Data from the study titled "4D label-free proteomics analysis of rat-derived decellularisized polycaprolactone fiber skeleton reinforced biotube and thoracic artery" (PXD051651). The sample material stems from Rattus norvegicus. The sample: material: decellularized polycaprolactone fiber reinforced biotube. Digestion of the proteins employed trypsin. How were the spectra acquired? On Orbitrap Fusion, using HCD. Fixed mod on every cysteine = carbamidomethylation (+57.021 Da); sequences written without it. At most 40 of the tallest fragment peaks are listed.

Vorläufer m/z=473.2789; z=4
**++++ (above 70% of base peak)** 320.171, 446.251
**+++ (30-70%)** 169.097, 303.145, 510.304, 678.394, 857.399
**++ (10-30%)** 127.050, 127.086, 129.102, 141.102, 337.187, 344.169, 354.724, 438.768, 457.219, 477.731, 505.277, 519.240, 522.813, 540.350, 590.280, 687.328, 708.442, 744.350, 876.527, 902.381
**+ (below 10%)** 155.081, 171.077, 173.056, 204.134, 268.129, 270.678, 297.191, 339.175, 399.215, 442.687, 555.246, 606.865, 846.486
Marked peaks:
m/z 540.350: y5
m/z 270.678: y5²⁺
m/z 708.442: y7 +PA
m/z 354.724: y7²⁺
m/z 876.527: y9 +PA
m/z 438.768: y9²⁺
m/z 522.813: y11²⁺ +PA
m/z 606.865: y13²⁺ +PA
m/z 297.191: b3 +KPA
m/z 510.304: b6 +AAA
m/z 678.394: b8 +PA
m/z 846.486: b10 +PA
m/z 129.102: y1-H2O
m/z 337.187: int APAP
m/z 505.277: int PAPAPA
Match: KPAAAAPAPAPAPAPAPAKPK
Confidence: 90%
Modified residues: none
Elemental formula: C88H144N24O22
Calculated mass: 1889.0887 Da
Explained intensity: 33%
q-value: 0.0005
Protein: Myosin light chain 1/3, skeletal muscle isoform (Myl1, P02600)
Protein positions: 9-29
Species: Rattus norvegicus
Measured neutral mass: 1889.086 Da
Order taken from the database: K1-A3, P7-A8, P9-A10, P11-A12, P13-A14, P15-A16, P17-K21